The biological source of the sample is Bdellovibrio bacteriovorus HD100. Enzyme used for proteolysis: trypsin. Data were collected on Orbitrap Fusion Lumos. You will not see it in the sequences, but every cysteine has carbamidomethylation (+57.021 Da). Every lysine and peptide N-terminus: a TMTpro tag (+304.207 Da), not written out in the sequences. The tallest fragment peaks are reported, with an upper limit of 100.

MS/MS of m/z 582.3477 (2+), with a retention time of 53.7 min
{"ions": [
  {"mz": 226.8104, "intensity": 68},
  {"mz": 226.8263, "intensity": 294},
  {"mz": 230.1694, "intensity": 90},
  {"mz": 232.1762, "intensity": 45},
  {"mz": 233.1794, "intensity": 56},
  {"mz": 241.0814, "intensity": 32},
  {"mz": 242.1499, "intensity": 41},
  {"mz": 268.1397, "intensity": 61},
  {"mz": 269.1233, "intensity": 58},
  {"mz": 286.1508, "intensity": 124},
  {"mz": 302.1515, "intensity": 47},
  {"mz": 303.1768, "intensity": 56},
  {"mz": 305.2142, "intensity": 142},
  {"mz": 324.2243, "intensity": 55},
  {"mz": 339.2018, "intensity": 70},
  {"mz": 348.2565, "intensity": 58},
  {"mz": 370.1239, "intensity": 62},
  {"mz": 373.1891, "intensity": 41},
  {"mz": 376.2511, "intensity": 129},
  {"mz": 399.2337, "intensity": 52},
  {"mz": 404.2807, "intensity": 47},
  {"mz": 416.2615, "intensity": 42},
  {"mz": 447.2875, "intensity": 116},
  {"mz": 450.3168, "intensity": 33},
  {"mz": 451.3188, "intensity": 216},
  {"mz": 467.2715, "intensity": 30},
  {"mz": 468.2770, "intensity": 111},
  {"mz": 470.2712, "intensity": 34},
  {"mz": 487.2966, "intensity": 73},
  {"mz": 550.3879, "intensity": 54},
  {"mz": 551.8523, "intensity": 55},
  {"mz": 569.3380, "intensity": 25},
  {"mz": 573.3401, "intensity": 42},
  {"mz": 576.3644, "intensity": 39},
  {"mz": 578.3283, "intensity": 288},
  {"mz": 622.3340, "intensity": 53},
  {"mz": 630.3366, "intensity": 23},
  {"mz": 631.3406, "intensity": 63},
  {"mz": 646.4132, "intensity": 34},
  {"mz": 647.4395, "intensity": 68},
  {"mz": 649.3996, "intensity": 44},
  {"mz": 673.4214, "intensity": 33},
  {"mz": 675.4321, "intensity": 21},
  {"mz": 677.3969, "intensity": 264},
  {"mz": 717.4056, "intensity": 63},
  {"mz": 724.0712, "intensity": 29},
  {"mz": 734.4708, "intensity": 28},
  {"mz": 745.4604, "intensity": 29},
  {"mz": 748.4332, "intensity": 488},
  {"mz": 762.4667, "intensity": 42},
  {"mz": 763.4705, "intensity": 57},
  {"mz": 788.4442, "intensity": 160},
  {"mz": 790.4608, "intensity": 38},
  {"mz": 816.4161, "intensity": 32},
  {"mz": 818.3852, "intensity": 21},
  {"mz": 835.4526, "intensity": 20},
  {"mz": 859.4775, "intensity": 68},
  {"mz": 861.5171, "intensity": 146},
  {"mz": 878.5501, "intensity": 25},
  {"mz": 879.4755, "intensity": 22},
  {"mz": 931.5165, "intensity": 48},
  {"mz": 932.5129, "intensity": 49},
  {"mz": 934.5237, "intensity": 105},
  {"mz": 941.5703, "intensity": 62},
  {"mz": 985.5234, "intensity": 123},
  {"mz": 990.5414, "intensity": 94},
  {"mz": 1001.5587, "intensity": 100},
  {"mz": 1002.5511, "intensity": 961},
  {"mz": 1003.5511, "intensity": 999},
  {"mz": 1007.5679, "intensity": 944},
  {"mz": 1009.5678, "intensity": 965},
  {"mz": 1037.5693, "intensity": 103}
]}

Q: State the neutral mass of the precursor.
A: Subtract 1.00728 from the m/z and multiply the result by 2: 1162.681 Da.

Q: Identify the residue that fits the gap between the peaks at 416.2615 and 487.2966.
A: The difference is 71.0351, which corresponds to alanine (A), residue mass 71.0371.

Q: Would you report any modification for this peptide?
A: No, none to report.

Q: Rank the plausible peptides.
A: AAMVALQR [99%]

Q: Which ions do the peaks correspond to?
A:
748.4332,b5
578.3283,b3
677.3969,b4
788.4442,y7
861.5171,b6
305.2142,tag ion
376.2511,b1
286.1508,y2-NH3
447.2875,b2
487.2966,y4
717.4056,y6
348.2565,a1
303.1768,y2
399.2337,y3-NH3
302.1515,int(AMV)
649.3996,a4
573.3401,prec-H2O 2+
416.2615,y3
373.1891,int(AMVA)
470.2712,y4-NH3
569.3380,y5-NH3

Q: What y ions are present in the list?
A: y2, y3, y4, y6 and y7.